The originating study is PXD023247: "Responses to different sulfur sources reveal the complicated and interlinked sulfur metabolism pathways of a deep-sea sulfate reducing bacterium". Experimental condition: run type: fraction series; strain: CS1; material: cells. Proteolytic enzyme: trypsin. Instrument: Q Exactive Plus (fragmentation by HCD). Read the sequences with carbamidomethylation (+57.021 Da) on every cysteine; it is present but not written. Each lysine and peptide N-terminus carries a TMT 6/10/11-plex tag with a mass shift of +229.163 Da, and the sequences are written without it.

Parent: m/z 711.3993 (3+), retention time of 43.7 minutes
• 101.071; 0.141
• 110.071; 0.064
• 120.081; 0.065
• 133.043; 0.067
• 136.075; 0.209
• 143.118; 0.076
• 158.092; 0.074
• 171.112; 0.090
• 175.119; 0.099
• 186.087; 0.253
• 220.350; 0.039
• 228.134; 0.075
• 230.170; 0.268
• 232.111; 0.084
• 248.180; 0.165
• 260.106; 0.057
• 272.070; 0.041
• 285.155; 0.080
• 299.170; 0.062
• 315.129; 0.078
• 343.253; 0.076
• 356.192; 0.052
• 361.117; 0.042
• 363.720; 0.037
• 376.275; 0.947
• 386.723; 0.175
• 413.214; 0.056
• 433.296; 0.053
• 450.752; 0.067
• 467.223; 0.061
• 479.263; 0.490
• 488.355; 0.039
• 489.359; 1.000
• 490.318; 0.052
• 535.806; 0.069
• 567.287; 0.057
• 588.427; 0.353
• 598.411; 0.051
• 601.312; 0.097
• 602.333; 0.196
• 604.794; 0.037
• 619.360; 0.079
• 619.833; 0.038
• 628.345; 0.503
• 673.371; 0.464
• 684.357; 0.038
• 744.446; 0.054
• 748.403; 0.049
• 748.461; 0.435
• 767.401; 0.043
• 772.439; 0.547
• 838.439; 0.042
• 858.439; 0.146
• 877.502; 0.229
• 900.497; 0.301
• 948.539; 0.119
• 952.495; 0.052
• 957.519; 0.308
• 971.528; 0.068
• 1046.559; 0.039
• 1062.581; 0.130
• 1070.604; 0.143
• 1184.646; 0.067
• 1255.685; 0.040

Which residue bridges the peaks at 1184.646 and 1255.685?
A gap of 71.039 fits alanine (A), residue mass 71.037.

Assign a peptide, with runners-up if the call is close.
LSGDAVQGLNAECVLK
Reliability: very strong, 99%
Other candidates: none close

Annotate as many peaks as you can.
101.07: imm(Q) | 133.04: imm(C(cam)) | 143.12: int AV-CO | 158.09: int QG-CO | 171.11: int AV | 186.09: int QG | 228.13: int VQ | 230.17: cleaved tag | 232.11: int CV-CO | 260.11: int CV | 285.16: int VQG | 299.17: int AVQ | 315.13: int NAE | 343.25: b(1) | 356.19: int AVQG | 361.12: int AEC | 376.28: y(1) | 413.21: int QGLN | 489.36: y(2) | 588.43: y(3) | 602.33: b(4) | 673.37: b(5) | 744.45: a(6) | 748.46: y(4) | 772.44: b(6) | 877.50: y(5) | 900.50: b(7) | 948.54: y(6) | 957.52: b(8) | 1062.58: y(7) | 1070.60: b(9) | 1184.65: b(10) | 1255.69: b(11)

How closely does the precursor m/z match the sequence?
m/z (calc) = 711.3977; error = +2.2 ppm.

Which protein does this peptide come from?
AsmA-like C-terminal domain-containing protein (E8L03_19735, A0ABX6NLC6), residues 653 to 668; number of other genes with the same peptide: 1.

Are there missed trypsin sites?
Zero.

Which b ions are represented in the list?
b1, b4, b5, b6, b7, b8, b9, b10 and b11.